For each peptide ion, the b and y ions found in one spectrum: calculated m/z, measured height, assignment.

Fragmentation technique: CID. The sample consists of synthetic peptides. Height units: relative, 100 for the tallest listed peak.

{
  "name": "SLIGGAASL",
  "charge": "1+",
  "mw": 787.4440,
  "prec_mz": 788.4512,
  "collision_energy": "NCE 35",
  "mass_to_charge": [290.171,314.207,361.208,371.229,418.230,428.250,475.251,499.287,570.325,588.335,657.357,701.419],
  "intensity": [1,1,2,2,9,8,42,40,100,71,97,1],
  "ann": ["y3+","b3+","y4+","b4+","y5+","b5+","y6+","b6+","b7+","y7+","b8+","y8+"]
}

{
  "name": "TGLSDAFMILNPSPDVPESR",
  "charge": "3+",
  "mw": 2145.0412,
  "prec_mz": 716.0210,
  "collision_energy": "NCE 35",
  "mass_to_charge": [244.627,262.151,272.160,294.161,359.193,391.194,400.201,474.219,488.246,492.243,545.257,549.265,587.315,605.807,662.349,692.325,702.342,727.869,799.394,801.403,823.365,836.922,886.427,894.435,936.450,937.951,983.479,994.493,1049.534,1097.522,1163.577,1210.606,1347.661,1559.741,1601.799,1658.809],
  "intensity": [9,10,3,1,3,2,35,5,60,62,11,58,17,23,56,33,21,8,100,18,39,8,15,3,44,28,39,6,28,12,28,1,8,2,1,1],
  "ann": ["y4++","y2+","b3+","y5++","b4+","y3+","y7++","b5+","y4+","y9++","b6+","y10++","y5+","y11++","y12++","b7+","y6+","y13++","y7+","y14++","b8+","y15++","y8+","y16++","b9+","y17++","y9+","y18++","b10+","y10+","b11+","y11+","b13+","b15+","y14+","b16+"]
}

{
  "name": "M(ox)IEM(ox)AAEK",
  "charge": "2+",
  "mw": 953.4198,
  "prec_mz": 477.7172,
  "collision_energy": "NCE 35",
  "mass_to_charge": [147.113,261.127,276.155,283.136,347.193,347.657,390.169,404.199,418.230,537.205,565.265,608.242,679.279,694.308,807.392,808.322],
  "intensity": [6,16,10,1,14,14,15,9,13,4,29,4,7,100,11,12],
  "ann": ["y1+","b2+","y2+","y5++","y3+","y6++","b3+","y7++","y4+","b4+","y5+","b5+","b6+","y6+","y7+","b7+"]
}

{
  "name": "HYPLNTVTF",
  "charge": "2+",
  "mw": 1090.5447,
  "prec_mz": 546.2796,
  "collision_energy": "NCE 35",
  "mass_to_charge": [166.086,267.134,301.130,313.158,363.682,366.202,398.182,413.216,463.740,467.250,511.266,581.293,625.309,694.377,726.357,791.430,825.425,926.473],
  "intensity": [13,66,1,1,3,2,1,14,83,3,3,2,3,1,5,1,100,32],
  "ann": ["y1+","y2+","b2+","b5++","b6++","y3+","b3+","b7++","b8++","y4+","b4+","y5+","b5+","y6+","b6+","y7+","b7+","b8+"]
}

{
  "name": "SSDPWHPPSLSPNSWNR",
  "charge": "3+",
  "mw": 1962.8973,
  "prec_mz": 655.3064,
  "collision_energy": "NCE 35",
  "mass_to_charge": [289.162,290.098,338.662,355.648,387.151,387.188,404.175,430.704,452.701,475.241,487.246,496.217,552.759,562.273,573.230,579.289,596.275,627.815,644.801,676.316,696.344,701.823,710.289,745.339,773.369,789.384,807.342,837.910,838.379,860.401,895.400,895.424,904.395,938.940,973.485,991.427,1060.517,1104.511,1191.543,1254.623,1391.682],
  "intensity": [1,7,1,1,43,43,1,15,1,4,1,1,18,5,2,2,37,33,2,6,6,2,9,4,32,5,1,100,100,11,60,60,1,2,1,1,1,7,13,1,1],
  "ann": ["y2+","b3+","y5++","b6++","b4+","y6++","b7++","y7++","b8++","y3+","y8++","b9++","b10++","y4+","b5+","y10++","b11++","y11++","b12++","y5+","y12++","b13++","b6+","b14++","y6+","y13++","b7+","y14++","b15++","y7+","b16++","y15++","b8+","y16++","y8+","b9+","y9+","b10+","b11+","y11+","y12+"]
}